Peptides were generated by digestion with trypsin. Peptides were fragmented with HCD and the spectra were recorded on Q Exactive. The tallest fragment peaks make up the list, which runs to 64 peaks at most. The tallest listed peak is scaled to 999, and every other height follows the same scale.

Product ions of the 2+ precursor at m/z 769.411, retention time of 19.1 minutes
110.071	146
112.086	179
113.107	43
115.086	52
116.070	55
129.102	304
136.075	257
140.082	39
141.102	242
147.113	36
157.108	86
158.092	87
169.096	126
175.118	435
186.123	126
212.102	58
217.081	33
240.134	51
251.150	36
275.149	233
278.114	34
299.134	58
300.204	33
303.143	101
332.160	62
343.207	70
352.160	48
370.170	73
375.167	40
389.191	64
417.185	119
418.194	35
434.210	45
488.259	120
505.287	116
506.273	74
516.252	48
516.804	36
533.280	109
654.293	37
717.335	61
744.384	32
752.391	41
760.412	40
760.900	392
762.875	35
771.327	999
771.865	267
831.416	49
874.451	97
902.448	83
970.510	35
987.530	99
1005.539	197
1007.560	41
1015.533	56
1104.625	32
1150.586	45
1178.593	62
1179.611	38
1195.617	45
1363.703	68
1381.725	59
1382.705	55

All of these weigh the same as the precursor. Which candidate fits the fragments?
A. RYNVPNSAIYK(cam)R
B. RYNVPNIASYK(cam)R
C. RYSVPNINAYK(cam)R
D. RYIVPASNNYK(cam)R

A
How many b and y ions match? 12 for A, 10 for B, 6 for C and 5 for D.

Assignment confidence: 90%
Peak labels:
175.12  y1
760.90  prec-NH3 2+
136.08  immonium Y
1005.54  y8
112.09  immonium R-NH3
417.19  b3-NH3
505.29  y3-H2O
533.28  b4
303.14  b2-NH3
987.53  y8-H2O
874.45  a8
158.09  y1-NH3
157.11  y1-H2O
902.45  b8
506.27  y3-NH3
370.17  int PNSA
343.21  y2-NH3
1363.70  b11
1178.59  b10
1381.73  y11
299.13  int PNS
1015.53  b9
831.42  b7
516.25  b4-NH3
434.21  b3
760.41  prec-H2O 2+
1104.63  y9
744.38  b6